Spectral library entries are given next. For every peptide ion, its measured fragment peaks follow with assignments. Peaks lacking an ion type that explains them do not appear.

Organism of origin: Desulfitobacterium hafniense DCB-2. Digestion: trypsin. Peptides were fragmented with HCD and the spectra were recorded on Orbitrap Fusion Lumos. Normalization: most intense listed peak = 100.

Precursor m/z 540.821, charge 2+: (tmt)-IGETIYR
112.088 5 Imm-R-NH3
136.077 49 Imm-Y
157.110 2 y_1-H2O
158.094 23 y_1-NH3
175.121 84 y_1
187.074 5 int GE
187.146 4 int TI-CO
215.142 3 int TI
230.173 74 whole tag
270.112 9 int GET-H2O
288.123 14 int GET
315.264 21 a_1
321.160 40 y_2-NH3
338.187 11 y_2
343.259 19 b_1
400.281 11 b_2
401.208 6 int GETI
434.245 4 y_3-NH3
451.272 6 y_3
501.330 12 a_3
529.325 55 b_3
531.817 7 precursor-H2O++
552.321 29 y_4
602.379 19 a_4
612.364 17 b_4-H2O
630.374 100 b_4
681.365 4 y_5
715.465 24 a_5
725.449 8 b_5-H2O
738.387 42 y_6
743.460 41 b_5
878.530 5 a_6
906.526 6 b_6
Match probability: 0.99

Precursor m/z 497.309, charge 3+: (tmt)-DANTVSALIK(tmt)
159.078 5 int SA
230.172 31 whole tag
272.163 5 int SAL
345.200 13 b_1
376.279 100 y_1
388.243 5 a_2
416.238 23 b_2
489.364 97 y_2
502.287 7 a_3
530.282 63 b_3
602.449 28 y_3
603.336 26 a_4
613.320 30 b_4-H2O
631.330 96 b_4
673.487 11 y_4
702.404 6 a_5
712.389 4 b_5-H2O
730.400 14 b_5
760.519 41 y_5
799.422 34 b_6-H2O
817.432 18 b_6
860.474 3 a_7
870.460 11 b_7-H2O
888.470 17 b_7
1001.554 3 b_8
Match probability: 0.99